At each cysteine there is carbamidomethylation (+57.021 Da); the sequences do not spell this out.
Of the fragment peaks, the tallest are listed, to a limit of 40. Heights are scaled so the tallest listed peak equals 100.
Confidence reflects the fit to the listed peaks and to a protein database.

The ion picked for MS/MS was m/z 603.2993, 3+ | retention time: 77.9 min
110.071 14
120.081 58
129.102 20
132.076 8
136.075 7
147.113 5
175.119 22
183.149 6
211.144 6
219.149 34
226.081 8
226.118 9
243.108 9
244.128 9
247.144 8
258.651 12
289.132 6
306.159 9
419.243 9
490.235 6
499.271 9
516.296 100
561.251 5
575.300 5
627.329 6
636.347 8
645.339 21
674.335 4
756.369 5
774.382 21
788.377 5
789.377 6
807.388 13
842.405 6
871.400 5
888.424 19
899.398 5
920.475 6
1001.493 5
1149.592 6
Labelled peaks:
y1 175.119
y2 306.159
y3 419.243
y4 516.296
y4 2+ 258.651
y5 645.339
y6 774.382
y7 888.424
b2 247.144
b7 807.388
b8 920.475
y2-NH3 289.132
y4-NH3 499.271
y5-H2O 627.329
y6-H2O 756.369
y7-NH3 871.400
b7-H2O 789.377
a2 219.149
int(PL-CO) 183.149
int(PL) 211.144
int(DK) 244.128
imm(F) 120.081
Best hit: FVDKSTELNEEPLMR
Probability: 99%
Modifications: none
Elemental formula: C78H126N20O27S
Theoretical neutral mass: 1806.8822 Da
Mass error: -3.4 ppm
Cleavages seen: 9 of 14
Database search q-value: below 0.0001
Protein match: Collagen alpha-3(VI) chain (Col6a3, E9PWQ3)
Species: Mus musculus
Neutral mass: 1806.876 Da
Stretches of unproven order: F1-V2, D3-E7

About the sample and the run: Sampled organism(s): Mus musculus. Protease used: trypsin. MS2 spectra: HCD, acquired on Orbitrap Exploris 480.